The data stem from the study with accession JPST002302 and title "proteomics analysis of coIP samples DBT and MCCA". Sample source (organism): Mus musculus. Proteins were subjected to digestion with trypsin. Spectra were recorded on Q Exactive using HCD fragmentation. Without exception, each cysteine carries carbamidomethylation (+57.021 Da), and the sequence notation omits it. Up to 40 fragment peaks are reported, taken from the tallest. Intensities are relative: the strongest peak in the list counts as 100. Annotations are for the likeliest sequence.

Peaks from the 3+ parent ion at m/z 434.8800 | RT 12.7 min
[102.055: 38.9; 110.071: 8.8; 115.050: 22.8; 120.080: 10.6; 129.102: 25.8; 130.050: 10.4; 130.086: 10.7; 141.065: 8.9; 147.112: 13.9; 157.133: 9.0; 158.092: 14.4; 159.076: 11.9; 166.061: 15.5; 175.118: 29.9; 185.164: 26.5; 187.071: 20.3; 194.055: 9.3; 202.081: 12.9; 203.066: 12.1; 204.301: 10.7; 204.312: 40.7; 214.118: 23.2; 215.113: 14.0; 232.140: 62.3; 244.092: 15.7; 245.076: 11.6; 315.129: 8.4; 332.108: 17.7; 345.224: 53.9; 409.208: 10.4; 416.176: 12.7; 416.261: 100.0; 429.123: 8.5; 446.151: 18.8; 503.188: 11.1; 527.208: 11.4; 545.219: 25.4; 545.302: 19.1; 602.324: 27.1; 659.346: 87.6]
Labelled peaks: [(102.055, "imm(E)"), (115.050, "internal GG"), (158.092, "y1-NH3"), (159.076, "internal GE-CO"), (175.118, "y1"), (187.071, "internal GE"), (202.081, "internal NS"), (203.066, "internal SD"), (214.118, "b2"), (215.113, "y2-NH3"), (232.140, "y2"), (244.092, "internal GGE"), (245.076, "internal DE"), (315.129, "internal GGEA"), (332.108, "internal SDE"), (345.224, "y3"), (416.176, "b4"), (416.261, "y4"), (446.151, "internal NSDE"), (527.208, "b5-H2O"), (545.219, "b5"), (545.302, "y5"), (602.324, "y6"), (659.346, "y7")]
Proposed peptide: VNSDEVGGEALGR, probability 99%
Modified residues: none | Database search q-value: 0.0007